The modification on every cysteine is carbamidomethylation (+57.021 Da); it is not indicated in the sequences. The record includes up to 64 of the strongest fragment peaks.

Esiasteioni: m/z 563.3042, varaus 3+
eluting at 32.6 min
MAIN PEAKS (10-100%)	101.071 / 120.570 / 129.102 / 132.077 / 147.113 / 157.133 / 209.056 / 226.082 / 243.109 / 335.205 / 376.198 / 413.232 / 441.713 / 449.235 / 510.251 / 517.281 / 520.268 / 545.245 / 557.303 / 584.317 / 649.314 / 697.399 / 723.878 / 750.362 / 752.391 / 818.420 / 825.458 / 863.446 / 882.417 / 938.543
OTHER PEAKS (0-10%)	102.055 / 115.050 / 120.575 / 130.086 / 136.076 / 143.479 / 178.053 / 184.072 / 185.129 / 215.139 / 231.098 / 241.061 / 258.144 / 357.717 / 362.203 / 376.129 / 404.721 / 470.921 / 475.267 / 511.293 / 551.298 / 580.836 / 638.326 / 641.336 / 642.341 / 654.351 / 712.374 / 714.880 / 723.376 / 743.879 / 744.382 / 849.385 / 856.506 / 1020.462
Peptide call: ALNRELQLTEASSQK
Est. probability: 0.99
PTMs: none
Precursor mass error: +0.4 ppm
Explained intensity: 42%
Bonds covered: 10 of 14
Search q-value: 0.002
Protein: Mitotic chromosome and X-chromosome-associated protein mix-1 (mix-1, Q09591)
Protein positions: 712-726
Protein's organism: Caenorhabditis elegans
Neutral mass: 1686.891 Da
Fragment assignments: Imm-Q 101.071, Imm-E 102.055, y(1)-18 129.102, y(1)-17 130.086, y(1) 147.113, a(2) 157.133, b(2) 185.129, y(2)-17 258.144, y(3) 362.203, b(7)-17^2 404.721, b(7)^2 413.232, y(4) 449.235, b(9)-18^2 511.293, y(5) 520.268, prec-18^3 557.303, b(5) 584.317, y(6) 649.314, b(6) 697.399, y(13)-17^2 743.879, y(13)-17^2 iso1 744.382, y(7) 750.362, y(13)^2 752.391, b(7) 825.458, y(8) 863.446, b(8) 938.543

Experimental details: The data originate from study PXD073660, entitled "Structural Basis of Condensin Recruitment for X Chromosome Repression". Material from Caenorhabditis elegans was analysed. Experimental condition: treatment: BS3 cross-linking; dose: 0.5 mM BS3; extract: in-gel trypsin digest of cross-linked bands. Enzyme: trypsin. The peptides were measured on Orbitrap Ascend.